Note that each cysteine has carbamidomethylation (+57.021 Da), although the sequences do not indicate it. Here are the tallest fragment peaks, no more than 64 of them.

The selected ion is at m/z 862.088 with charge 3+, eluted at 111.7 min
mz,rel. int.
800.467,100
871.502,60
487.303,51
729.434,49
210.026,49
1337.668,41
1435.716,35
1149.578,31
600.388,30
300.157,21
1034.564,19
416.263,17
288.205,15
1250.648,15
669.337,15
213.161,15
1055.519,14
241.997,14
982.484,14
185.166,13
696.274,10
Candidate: GELAGETYTQVGQTDYAAEIAQIR
Estimated confidence: 0.99
PTMs: none
Elemental formula: C111H174N30O41
Share of listed intensity explained: 71%
Bond coverage: 12 of 23
Precursor neutral mass: 2583.242 Da
Explained peaks: y(2) 288.205, y(3) 416.263, y(4) 487.303, y(5) 600.388, y(6) 729.434, y(7) 800.467, y(8) 871.502, y(9) 1034.564, y(10) 1149.578, y(11) 1250.648, y(13) 1435.716, b(3) 300.157

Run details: The digest was prepared with trypsin. The spectra were recorded on Q Exactive.